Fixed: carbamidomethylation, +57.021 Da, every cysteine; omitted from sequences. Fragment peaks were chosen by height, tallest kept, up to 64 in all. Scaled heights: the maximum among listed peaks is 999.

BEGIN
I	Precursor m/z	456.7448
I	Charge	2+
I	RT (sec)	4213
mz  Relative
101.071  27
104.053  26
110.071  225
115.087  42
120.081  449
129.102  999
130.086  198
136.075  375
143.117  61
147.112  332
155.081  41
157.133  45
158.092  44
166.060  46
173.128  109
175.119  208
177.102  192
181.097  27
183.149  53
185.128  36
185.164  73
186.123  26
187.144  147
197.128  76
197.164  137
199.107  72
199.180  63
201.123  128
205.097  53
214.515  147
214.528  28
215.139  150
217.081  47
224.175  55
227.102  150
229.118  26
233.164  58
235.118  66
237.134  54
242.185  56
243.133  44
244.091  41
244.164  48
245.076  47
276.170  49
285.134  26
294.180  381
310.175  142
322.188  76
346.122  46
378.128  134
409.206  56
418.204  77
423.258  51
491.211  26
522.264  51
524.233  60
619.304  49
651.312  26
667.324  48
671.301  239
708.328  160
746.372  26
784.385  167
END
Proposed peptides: {"KIFDDFK": 0.99}
Mods: none
Elemental formula: C44H65N9O12
Error: -0.2 ppm
Intensity explained: 45%
Bond coverage: 6 of 6
Residues the ladder does not order: none
Peak annotations: 129.102 y_1-H2O, 120.081 Imm-F, 294.180 y_2, 147.112 y_1, 671.301 y_5, 130.086 y_1-NH3, 784.385 y_6, 378.128 internal-FDD, 524.233 y_4, 242.185 b_2, 409.206 y_3, 224.175 b_2-H2O, 619.304 b_5, 276.170 y_2-H2O, 491.211 internal-IFDD

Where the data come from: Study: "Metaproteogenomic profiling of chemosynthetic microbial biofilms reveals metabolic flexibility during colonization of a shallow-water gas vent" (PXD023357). Metaproteogenomic study of filamentous chemosynthetic microbial biofilms at a shallow-water CO2/H2S gas vent, comparing a young biofilm (grown 4 days on glass slides) with an established filament community on rocks. One sample of each stage was analysed by label-free metaproteomics, with metagenomes used for protein identification. Experimental condition: organism: microbial mat metagenome (Epsilon- and Gammaproteobacteria); material: filamentous microbial biofilm; setting: shallow-water marine gas vent, about 3 m depth; extract: total protein, Laemmli buffer and urea, in-gel trypsin digest; method: label-free nanoLC-MS/MS, C18, Q Exactive HF, data-dependent acquisition. The protease here was trypsin.